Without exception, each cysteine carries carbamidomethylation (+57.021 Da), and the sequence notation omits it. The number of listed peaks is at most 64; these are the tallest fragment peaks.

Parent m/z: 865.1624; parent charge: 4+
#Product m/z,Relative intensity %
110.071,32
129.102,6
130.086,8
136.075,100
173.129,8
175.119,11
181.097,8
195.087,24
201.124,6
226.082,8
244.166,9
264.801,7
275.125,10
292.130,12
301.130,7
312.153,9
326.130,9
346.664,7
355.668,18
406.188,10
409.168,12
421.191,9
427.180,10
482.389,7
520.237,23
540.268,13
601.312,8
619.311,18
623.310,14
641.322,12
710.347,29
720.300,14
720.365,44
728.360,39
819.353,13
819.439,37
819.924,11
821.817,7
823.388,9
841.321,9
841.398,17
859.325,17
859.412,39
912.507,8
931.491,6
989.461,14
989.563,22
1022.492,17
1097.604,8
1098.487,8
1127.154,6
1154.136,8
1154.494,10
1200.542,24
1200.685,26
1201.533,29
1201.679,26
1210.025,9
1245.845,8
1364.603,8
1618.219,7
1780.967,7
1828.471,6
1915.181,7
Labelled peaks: 175.12 (y1); 406.19 (y3); 520.24 (y4); 619.31 (y5); 720.37 (y6); 601.31 (y11(2+)); 195.09 (b2); 326.13 (b3); 427.18 (b4); 540.27 (b5); 641.32 (b6); 409.17 (b4-H2O); 623.31 (b6-H2O); 312.15 (b6-H2O(2+)); 710.35 (b7-H2O); 355.67 (b7-H2O(2+)); 421.19 (b8-H2O(2+)); 110.07 (imm. H); 136.08 (imm. Y)
Match: HGMTLTSMYQNSNIQIHHYPN[Deamidated]GIVTVNCAR
Match probability: 0.65
Close rivals: HGMTLTSMYQNSNIQIHHYPNGIVTVNCAR with an M+1 precursor, 0.10; HGMTLTSMYQN[Deamidated]SNIQIHHYPNGIVTVNCAR, 0.05

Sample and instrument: Origin (species): Homo sapiens. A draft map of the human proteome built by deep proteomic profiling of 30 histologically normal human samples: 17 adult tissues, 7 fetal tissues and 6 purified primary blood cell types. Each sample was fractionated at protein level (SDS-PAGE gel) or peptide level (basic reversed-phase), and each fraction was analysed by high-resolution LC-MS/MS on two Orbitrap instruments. Recorded for this sample: clinical group: histologically normal; time: adult; material: gallbladder; extract: SDS-PAGE gel protein fractionation; method: gel fractionation, LTQ Orbitrap Elite; fraction: 13. Proteolysis was carried out with trypsin. Dissociation method: HCD.